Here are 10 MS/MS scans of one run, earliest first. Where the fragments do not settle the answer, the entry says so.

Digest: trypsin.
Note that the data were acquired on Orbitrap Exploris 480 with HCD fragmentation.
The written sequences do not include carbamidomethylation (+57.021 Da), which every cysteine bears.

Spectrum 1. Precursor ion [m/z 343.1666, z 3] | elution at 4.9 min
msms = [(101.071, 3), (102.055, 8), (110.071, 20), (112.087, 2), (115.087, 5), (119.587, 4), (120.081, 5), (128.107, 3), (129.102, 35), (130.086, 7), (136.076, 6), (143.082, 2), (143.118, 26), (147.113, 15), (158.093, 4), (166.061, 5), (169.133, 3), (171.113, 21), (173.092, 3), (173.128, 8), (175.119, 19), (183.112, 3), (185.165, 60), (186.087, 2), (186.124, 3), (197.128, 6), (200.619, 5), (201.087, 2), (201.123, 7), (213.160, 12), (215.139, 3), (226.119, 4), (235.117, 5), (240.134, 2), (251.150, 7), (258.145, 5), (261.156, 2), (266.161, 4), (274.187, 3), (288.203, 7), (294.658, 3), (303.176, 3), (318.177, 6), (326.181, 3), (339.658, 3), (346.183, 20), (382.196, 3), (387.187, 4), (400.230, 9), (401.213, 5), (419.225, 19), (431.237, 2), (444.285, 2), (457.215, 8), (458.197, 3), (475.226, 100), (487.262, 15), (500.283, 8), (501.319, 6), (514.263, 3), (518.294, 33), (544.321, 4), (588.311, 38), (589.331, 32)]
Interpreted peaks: no ion series assigned
Suggested sequence: no reliable match

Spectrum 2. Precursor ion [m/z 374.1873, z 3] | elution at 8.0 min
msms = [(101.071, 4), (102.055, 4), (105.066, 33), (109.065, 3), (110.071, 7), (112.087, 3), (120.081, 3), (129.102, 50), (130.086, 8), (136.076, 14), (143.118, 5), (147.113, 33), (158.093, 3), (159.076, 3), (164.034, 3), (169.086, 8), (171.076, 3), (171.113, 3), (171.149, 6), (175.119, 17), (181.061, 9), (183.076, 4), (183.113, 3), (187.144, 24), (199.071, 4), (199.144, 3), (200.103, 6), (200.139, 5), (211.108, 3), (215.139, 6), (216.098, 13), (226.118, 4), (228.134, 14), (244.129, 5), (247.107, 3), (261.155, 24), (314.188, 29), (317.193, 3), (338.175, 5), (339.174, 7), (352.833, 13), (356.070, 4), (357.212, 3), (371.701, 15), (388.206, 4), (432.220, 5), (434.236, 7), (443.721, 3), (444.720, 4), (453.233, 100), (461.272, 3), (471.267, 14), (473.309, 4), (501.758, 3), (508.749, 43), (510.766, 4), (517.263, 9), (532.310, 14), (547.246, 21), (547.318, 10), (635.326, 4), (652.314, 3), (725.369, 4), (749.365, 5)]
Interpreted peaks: no ion series assigned
Suggested sequence: no reliable match

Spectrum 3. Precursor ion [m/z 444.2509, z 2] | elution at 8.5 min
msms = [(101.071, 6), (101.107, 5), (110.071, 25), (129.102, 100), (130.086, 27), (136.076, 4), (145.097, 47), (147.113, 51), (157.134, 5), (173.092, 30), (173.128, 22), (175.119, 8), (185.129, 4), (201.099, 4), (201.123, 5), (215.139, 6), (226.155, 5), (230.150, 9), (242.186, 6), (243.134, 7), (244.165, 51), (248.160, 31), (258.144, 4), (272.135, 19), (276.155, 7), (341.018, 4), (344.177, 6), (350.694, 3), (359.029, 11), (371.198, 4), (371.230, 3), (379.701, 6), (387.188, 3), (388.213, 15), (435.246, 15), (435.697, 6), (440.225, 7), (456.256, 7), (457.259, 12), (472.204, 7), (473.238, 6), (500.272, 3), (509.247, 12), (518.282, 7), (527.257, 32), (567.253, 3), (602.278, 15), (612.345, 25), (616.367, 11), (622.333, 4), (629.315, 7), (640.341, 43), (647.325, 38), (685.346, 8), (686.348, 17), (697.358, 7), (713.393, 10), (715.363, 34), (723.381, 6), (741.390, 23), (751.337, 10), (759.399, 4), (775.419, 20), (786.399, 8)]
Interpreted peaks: 129.10 y1-H2O, 147.11 y1, 640.34 b6, 527.26 b5, 248.16 y2, 130.09 y1-NH3, 612.35 a6, 741.39 b7, 272.14 b2, 435.25 precursor-H2O++, 509.25 b5-H2O, 616.37 y6, 713.39 a7, 230.15 y2-H2O, 440.23 b4, 723.38 b7-H2O, 101.11 imm(K), 371.20 b7++, 622.33 b6-H2O
Suggested sequence: RDPASLTK
Certainty: 99%
Lower-ranked matches: none

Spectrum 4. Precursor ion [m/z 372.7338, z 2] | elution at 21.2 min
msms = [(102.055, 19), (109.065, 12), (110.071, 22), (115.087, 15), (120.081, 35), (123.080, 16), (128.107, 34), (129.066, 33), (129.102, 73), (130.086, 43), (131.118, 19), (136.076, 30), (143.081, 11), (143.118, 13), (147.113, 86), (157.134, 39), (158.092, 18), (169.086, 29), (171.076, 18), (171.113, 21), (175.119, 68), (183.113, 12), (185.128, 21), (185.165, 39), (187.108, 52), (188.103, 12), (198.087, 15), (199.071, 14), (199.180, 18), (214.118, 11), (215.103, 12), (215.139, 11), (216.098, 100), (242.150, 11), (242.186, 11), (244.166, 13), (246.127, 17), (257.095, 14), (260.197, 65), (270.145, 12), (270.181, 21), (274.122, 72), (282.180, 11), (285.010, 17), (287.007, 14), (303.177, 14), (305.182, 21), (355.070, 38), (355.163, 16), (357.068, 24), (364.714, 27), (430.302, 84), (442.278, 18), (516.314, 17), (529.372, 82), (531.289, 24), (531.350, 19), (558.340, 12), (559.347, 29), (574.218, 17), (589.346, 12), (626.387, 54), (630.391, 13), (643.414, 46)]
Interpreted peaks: 216.10 b2, 147.11 y1, 430.30 y4, 529.37 y5, 129.10 y1-H2O, 260.20 y2, 626.39 y6-NH3, 643.41 y6, 130.09 y1-NH3, 270.18 internal VGI, 355.16 b4-NH3, 198.09 b2-H2O, 199.07 b2-NH3, 188.10 a2, 242.19 y2-H2O
Suggested sequence: TNVGILK
Certainty: 90%
Lower-ranked matches: none

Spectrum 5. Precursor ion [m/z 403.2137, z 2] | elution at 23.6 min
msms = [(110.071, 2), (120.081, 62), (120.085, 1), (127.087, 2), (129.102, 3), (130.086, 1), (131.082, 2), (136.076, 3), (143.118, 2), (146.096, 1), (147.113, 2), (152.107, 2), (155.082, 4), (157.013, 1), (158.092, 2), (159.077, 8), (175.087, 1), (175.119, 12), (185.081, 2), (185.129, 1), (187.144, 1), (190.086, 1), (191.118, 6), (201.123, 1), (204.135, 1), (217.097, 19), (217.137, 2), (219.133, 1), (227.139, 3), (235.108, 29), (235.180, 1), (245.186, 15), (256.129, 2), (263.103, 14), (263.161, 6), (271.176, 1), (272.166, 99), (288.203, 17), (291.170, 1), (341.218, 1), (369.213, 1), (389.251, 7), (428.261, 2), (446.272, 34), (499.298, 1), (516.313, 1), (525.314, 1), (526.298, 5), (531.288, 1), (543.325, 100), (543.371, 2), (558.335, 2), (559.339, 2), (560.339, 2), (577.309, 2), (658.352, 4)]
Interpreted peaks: 543.33 y5, 272.17 y5++, 120.08 imm(F), 446.27 y4, 235.11 a2, 288.20 y2, 263.10 b2, 175.12 y1, 159.08 internal GT, 389.25 y3, 263.16 y5-H2O++, 526.30 y5-NH3, 155.08 internal PG, 658.35 y6, 256.13 internal PGT, 131.08 internal GT-CO, 158.09 y1-NH3, 127.09 internal PG-CO, 428.26 y4-H2O, 271.18 y2-NH3, 525.31 y5-H2O, 369.21 internal PGTI
Suggested sequence: FDPGTIR
Certainty: 99%
Lower-ranked matches: none

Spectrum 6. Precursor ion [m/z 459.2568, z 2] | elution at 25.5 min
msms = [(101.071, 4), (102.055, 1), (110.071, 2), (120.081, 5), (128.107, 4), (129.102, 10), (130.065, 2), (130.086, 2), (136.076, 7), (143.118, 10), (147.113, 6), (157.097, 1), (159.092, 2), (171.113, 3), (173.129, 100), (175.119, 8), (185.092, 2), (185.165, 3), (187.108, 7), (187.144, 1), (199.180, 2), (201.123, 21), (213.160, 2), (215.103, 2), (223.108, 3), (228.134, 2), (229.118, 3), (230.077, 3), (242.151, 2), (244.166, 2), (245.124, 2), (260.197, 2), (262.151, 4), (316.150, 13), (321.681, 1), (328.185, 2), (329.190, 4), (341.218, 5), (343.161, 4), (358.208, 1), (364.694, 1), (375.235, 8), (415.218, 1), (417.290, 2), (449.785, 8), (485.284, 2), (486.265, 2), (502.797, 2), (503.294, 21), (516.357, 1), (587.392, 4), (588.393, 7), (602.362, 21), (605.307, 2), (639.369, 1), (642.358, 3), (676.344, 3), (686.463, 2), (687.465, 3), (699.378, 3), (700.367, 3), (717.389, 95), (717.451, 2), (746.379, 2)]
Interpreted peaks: 173.13 a2, 717.39 y6, 602.36 y5, 201.12 b2, 503.29 y4, 316.15 b3, 375.24 y3, 175.12 y1, 187.11 internal DV-CO, 341.22 internal VQI, 343.16 internal DVQ, 262.15 y2, 101.07 imm(Q), 229.12 internal ID, 700.37 y6-NH3, 699.38 y6-H2O, 486.27 y4-NH3, 485.28 y4-H2O, 228.13 internal VQ, 215.10 internal DV, 245.12 y2-NH3, 328.19 internal IDV, 242.15 internal QI, 415.22 b4, 358.21 y3-NH3
Suggested sequence: SIDVQISR
Certainty: 95%
Lower-ranked matches: none

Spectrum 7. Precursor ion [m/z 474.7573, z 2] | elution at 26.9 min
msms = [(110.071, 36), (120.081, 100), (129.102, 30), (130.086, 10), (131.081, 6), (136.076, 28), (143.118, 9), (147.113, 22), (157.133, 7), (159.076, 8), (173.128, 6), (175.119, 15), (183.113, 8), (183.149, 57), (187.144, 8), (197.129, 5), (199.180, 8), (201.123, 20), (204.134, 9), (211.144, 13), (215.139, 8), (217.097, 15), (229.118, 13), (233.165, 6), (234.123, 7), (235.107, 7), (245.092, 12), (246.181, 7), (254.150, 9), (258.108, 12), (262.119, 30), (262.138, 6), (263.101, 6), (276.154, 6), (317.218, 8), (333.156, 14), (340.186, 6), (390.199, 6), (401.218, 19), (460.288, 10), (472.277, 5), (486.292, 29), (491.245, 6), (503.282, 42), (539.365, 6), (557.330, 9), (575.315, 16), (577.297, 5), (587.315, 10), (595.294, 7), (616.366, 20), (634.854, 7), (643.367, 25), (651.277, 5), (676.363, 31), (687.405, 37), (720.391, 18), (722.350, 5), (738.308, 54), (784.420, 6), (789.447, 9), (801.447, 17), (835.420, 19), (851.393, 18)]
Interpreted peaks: 120.08 imm(F), 503.28 y5, 687.41 y7, 129.10 y1-H2O, 262.12 b2, 147.11 y1, 616.37 y6, 801.45 y8, 333.16 b3, 245.09 b2-NH3, 258.11 internal GEA, 130.09 y1-NH3, 317.22 y3, 246.18 y2, 234.12 a2, 784.42 y8-NH3
Suggested sequence: FNAIGEAVK
Certainty: 90%
Lower-ranked matches: none

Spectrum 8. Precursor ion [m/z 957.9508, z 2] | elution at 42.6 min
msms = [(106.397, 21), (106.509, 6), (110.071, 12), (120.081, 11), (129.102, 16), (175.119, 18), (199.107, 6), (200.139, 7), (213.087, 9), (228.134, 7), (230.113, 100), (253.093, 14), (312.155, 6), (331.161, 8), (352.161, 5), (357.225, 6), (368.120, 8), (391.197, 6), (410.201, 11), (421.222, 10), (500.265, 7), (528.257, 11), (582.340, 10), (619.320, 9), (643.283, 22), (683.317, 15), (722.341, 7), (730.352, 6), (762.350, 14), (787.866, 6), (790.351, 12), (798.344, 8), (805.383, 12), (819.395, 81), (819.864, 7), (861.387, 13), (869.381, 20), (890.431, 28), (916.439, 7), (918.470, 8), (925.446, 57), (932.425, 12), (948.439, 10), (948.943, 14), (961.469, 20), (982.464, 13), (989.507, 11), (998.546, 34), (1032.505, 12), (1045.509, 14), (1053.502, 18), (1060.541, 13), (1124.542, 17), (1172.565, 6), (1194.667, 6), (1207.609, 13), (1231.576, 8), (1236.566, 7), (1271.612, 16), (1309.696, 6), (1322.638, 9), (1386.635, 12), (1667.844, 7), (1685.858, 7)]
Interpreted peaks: no ion series assigned
Suggested sequence: no reliable match

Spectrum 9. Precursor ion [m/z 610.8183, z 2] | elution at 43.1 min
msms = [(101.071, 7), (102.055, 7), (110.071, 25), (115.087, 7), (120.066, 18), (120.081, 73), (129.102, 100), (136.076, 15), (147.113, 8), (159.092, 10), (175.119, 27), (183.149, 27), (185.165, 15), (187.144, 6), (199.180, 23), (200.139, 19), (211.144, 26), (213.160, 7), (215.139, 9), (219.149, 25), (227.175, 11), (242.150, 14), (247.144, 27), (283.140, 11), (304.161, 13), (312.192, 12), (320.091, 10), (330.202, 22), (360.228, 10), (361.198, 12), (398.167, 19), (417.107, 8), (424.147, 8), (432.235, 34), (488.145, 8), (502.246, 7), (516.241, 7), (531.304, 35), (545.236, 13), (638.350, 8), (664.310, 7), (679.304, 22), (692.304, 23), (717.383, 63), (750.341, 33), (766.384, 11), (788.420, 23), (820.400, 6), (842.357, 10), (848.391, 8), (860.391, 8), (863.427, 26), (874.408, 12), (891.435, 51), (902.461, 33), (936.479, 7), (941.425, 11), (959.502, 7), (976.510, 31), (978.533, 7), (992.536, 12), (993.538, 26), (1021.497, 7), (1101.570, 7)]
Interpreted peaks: no ion series assigned
Suggested sequence: unidentified

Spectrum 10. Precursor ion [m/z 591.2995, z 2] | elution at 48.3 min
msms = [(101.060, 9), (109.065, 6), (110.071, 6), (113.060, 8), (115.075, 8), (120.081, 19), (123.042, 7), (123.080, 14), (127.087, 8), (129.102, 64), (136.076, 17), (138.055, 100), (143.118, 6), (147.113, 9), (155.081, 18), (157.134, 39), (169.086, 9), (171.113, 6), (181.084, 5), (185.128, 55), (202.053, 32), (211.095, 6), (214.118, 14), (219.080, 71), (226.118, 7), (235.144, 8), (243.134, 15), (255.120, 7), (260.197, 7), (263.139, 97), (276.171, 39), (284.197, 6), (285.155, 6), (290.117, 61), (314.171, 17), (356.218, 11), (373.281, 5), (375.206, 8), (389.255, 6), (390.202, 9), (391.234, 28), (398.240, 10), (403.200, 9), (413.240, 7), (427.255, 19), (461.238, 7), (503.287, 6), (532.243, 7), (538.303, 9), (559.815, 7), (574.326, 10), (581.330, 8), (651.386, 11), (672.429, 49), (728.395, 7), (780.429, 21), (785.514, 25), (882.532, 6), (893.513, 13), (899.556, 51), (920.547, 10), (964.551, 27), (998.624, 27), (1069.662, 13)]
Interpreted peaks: no ion series assigned
Suggested sequence: not identified
Several fragments fit a peptide of similar m/z: LAVNIGLEILK, 2+, precursor 591.88. Ions: 147.11 y1, 185.13 b2, 260.20 y2, 284.20 b3, 373.28 y3, 398.24 b4, 672.43 y6, 785.51 y7, 899.56 y8, 998.62 y9, 1069.66 y10